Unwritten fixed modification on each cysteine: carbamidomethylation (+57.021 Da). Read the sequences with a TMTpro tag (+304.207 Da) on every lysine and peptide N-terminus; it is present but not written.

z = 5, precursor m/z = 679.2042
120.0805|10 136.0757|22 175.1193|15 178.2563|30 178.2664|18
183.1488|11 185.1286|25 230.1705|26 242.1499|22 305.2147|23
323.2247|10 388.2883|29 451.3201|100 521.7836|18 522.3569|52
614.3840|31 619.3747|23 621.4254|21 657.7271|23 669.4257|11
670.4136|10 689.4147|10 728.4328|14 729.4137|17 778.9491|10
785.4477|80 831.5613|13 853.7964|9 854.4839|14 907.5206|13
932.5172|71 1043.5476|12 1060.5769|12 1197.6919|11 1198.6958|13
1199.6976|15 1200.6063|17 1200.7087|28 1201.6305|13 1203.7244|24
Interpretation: VSAENKYGVGEGLKSEPIVAK (90%)
Modifications: only the fixed ones | Share of listed intensity explained: 32% | Protein match: Titin (Ttn, A2ASS6) | Organism: Mus musculus | Measured neutral mass: 3390.985 Da | Residues whose order the peaks leave open: V1-K6, Y7-G8, G10-E16, P17-I18
Annotation: y1 = 451.3201, y2 = 522.3569, cleaved tag = 305.2147, b6²⁺ = 619.3747, Y immonium = 136.0757, y3 = 621.4254, b8²⁺ = 729.4137, b16³⁺ = 854.4839, y5 = 831.5613, b9²⁺ = 778.9491

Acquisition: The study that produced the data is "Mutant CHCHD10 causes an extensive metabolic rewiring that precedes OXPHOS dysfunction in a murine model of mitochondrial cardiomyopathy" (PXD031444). Taxon: Mus musculus. Sample conditions: material: heart. Protease used: trypsin. Instrument used: Orbitrap Fusion Lumos. Fragmentation used: HCD.